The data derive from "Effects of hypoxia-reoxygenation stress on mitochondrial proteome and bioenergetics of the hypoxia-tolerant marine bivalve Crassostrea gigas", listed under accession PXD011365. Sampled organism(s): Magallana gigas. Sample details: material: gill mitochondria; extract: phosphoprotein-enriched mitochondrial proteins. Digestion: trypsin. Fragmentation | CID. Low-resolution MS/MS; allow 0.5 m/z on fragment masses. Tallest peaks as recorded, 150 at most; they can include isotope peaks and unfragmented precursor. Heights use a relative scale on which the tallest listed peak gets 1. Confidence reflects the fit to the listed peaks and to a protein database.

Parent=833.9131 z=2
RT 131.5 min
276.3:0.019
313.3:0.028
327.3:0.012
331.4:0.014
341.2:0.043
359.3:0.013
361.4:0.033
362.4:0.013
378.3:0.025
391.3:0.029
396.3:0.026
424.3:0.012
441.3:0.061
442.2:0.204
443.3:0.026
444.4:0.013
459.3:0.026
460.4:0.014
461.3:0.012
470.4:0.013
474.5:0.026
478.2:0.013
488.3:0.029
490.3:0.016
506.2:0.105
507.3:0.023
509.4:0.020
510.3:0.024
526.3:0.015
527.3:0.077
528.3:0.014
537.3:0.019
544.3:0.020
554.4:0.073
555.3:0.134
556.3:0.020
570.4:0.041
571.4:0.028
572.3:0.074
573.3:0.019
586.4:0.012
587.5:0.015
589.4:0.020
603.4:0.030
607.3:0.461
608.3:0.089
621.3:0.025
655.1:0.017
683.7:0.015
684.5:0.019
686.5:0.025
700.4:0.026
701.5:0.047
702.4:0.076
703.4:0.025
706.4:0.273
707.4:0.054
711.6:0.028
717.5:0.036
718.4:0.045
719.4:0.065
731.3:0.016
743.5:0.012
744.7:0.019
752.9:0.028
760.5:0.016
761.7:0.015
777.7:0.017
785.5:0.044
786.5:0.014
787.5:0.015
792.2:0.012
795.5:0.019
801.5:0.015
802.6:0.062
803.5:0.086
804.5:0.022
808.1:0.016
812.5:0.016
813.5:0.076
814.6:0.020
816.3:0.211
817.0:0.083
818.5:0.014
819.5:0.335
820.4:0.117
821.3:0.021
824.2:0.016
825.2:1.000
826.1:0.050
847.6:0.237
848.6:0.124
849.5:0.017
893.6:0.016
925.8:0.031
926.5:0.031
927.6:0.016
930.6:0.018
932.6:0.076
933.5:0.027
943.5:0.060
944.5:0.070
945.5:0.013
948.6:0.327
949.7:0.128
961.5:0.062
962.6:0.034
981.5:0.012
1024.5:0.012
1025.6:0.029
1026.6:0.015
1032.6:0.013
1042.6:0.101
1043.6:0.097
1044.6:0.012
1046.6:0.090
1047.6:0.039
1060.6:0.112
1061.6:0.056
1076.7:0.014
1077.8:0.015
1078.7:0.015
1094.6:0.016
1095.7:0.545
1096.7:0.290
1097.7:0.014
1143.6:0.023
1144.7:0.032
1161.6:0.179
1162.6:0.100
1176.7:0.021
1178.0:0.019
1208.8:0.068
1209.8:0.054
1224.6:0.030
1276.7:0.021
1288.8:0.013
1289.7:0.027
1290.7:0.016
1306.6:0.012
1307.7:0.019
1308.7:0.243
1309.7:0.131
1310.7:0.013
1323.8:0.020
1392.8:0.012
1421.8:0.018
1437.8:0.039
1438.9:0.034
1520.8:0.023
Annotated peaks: 341.2 b4-H2O, 391.3 y3, 506.2 y4 or b5, 603.4 b6-H2O, 607.3 y5, 608.3 y5 isotope, 621.3 b6, 706.4 y6, 718.4 b7-NH3, 819.5 y7, 820.4 y7 isotope, 825.2 parent-H2O(2+), 932.6 y8, 943.5 b9-H2O, 944.5 b9-NH3, 945.5 b9-NH3 isotope, 961.5 b9, 962.6 b9 isotope, 1042.6 b10-H2O, 1046.6 y9, 1047.6 y9 isotope, 1060.6 b10, 1061.6 b10 isotope, 1161.6 y10, 1162.6 y10 isotope, 1276.7 b12, 1308.7 y11, 1309.7 y11 isotope, 1520.8 b14
Matches:
#1 SGTIFDNILVTDDEK, 0.99
Formula: C72H115N17O28 | Precursor mass error: +1.1 ppm | Bond coverage: 9 of 14 | Order not fixed by the main ion series: S1-I4, T11-D12, D13-E14